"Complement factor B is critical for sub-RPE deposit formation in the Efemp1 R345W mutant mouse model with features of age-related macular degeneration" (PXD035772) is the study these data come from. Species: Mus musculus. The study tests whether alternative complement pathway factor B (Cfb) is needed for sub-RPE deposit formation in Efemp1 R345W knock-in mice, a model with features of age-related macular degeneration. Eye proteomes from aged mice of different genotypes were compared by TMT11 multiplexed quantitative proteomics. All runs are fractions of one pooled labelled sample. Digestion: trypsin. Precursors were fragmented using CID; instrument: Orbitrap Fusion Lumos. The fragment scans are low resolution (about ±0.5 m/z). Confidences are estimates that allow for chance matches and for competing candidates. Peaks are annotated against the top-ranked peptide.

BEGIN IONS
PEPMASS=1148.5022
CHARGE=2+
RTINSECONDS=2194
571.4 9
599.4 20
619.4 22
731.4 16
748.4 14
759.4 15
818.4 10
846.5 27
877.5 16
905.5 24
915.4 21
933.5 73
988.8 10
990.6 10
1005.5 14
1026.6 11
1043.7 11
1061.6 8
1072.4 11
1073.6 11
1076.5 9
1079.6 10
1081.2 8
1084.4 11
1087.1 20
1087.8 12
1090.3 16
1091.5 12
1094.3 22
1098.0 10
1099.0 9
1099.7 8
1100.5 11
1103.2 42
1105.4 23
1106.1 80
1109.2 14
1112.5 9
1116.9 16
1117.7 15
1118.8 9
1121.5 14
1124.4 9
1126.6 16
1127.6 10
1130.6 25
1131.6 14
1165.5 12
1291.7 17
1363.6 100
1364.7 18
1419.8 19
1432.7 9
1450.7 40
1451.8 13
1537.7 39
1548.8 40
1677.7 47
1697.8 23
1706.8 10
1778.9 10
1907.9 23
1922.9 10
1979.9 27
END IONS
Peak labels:
1363.6	y11
933.5	b7
1677.7	b13
1450.7	y12
1548.8	b12
1537.7	y13
846.5	b6
1979.9	y17
905.5	a7
1697.8	y14
1907.9	b15
619.4	y5
915.4	b7-H2O
599.4	b4
1419.8	b11
1364.7	y11 isotope
1291.7	b10
877.5	y7
731.4	a5 or y6-NH3
759.4	b5
748.4	y6
1005.5	y8
1451.8	y12 isotope
1165.5	y9
818.4	a6
1922.9	y16
1778.9	b14
990.6	y17^2+
571.4	a4
1432.7	y12-H2O
First choice: [TMT6plex]-SGPQC[Carbamidomethyl]SSPTC[Carbamidomethyl]QEETEDVR (99%)
Modified residues: a TMT 6/10/11-plex tag on the N-terminus, carbamidomethylation on C5 and carbamidomethylation on C10; Chemical formula: C87[13C]4H147N26[15N]O38S2; Precursor error: -2.1 ppm; Share of listed intensity explained: 58%; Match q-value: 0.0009